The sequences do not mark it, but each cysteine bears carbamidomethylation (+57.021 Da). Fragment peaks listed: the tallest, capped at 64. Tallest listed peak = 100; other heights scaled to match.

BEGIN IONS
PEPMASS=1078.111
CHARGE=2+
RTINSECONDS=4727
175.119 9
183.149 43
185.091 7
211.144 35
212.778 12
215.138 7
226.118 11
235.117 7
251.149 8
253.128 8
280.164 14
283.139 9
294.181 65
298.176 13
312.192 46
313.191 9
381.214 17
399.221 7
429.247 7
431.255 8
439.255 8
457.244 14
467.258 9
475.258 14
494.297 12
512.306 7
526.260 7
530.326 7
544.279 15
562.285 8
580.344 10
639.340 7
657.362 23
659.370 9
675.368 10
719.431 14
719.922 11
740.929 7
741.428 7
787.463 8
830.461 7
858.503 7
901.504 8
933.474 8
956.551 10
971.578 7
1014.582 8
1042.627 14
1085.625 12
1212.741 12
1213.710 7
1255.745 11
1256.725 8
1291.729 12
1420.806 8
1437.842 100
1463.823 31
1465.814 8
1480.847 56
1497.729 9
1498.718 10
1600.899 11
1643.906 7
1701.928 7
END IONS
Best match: LSPLTYPQGLALAK[Carbamyl]EVNAVK (0.50)
Neutral mass: 2154.207 Da
Assigned peaks:
ion	m/z
y4	431.255
y5	530.326
y6	659.370
y7	830.461
y8	901.504
y9	1014.582
y10	1085.625
y12	1255.745
y14	1480.847
y14^2	740.929
y15	1643.906
b3	298.176
b5	512.306
b6	675.368
y14-NH3	1463.823
b3-H2O	280.164
b5-H2O	494.297
b6-H2O	657.362
PQG internal	283.139
PLT-H2O internal	294.181
PLT internal	312.192
SPLT internal	399.221
PQGLA internal	467.258
PQGLAL internal	580.344
y14^2+i	741.428

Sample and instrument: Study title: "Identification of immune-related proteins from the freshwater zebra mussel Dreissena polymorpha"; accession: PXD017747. This one is from Dreissena polymorpha. Protease used: trypsin. MS instrument: Q Exactive HF.